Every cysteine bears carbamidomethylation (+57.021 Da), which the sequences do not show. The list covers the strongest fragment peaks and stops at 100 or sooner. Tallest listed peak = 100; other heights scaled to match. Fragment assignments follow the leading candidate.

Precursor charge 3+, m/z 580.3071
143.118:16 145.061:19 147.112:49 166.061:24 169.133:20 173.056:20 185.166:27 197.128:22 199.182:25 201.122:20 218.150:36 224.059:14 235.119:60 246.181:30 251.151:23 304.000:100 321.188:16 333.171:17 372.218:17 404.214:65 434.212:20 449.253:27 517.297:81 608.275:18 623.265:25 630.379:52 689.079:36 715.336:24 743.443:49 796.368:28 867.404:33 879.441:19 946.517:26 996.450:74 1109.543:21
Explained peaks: y1 +K 147.112 | y2 +A 218.150 | y4 +GE 404.214 | y5 +L 517.297 | y6 +L 630.379 | b6^2 333.171 | b7 +M 796.368 | b8 +A 867.404 | b8^2 434.212 | b9 +E 996.450 | b10 +L 1109.543 | y2-NH3 201.122 | a2 199.182
Leading candidate: LIAHDDMAELLLGEAK
Confidence: 99%
PTMs: none; Monoisotopic mass: 1737.8971 Da; Precursor error: +1.3 ppm; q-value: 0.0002; Precursor neutral mass: 1737.899 Da; Order taken from the database: L1-D6, G13-E14

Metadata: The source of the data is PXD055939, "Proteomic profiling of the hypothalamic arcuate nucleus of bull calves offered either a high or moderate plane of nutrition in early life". The sample analysed here came from Bos taurus. The sample: material: hypothalamic arcuate nucleus. Digestion enzyme: trypsin. The measurements used Q Exactive HF as the mass spectrometer and HCD for fragmentation.